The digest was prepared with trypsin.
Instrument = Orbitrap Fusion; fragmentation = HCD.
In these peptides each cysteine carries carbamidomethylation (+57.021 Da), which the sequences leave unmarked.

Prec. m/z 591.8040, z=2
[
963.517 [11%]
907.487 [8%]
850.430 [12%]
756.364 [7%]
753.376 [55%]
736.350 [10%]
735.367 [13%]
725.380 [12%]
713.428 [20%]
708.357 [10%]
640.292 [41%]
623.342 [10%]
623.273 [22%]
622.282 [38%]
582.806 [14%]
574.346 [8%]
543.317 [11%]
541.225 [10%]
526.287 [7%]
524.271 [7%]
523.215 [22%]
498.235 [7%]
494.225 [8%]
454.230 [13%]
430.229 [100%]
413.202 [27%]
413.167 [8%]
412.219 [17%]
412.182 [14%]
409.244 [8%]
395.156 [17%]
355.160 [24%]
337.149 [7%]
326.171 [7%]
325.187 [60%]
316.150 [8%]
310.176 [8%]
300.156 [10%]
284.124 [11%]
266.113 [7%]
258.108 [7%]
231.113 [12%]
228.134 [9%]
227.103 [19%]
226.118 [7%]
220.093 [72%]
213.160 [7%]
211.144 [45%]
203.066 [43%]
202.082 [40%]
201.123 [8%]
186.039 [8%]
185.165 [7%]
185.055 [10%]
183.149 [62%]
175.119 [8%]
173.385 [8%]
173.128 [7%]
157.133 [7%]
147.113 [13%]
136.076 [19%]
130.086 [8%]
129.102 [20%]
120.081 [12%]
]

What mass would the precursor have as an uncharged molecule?
Mass (neutral) 1181.593 Da, computed as (m/z − 1.00728) × 2.

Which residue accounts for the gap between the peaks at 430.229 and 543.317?
Observed 113.088, residue mass 113.084, matched to leucine or isoleucine (L/I).

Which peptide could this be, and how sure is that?
EGPEQVIPINS [0.99]

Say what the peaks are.
183.149 internal-IP-CO, 185.165 internal-VI-CO, 202.082 y2-H2O, 203.066 y2-NH3, 211.144 internal-IP, 213.160 internal-VI, 220.093 y2, 227.103 internal-PE, 228.134 internal-QV, 258.108 internal-EQ, 266.113 b3-H2O, 284.124 b3, 316.150 y3-NH3, 325.187 internal-PIN, 337.149 internal-PEQ-H2O, 355.160 internal-PEQ, 395.156 b4-H2O, 412.182 internal-GPEQ, 412.219 y4-H2O, 413.167 b4, 413.202 y4-NH3, 430.229 y4, 454.230 internal-PEQV, 523.215 b5-H2O, 526.287 y5-NH3, 541.225 b5, 543.317 y5, 622.282 b6-H2O, 640.292 b6, 725.380 a7, 735.367 b7-H2O, 736.350 b7-NH3, 753.376 b7, 850.430 b8, 963.517 b9

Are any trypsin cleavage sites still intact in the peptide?
No.

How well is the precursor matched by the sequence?
Error +0.5 ppm vs. calculated m/z 591.8037.

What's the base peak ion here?
The peak at m/z 430.229 belongs to y4, i.e. the last 4 residues (PINS), charge 1+.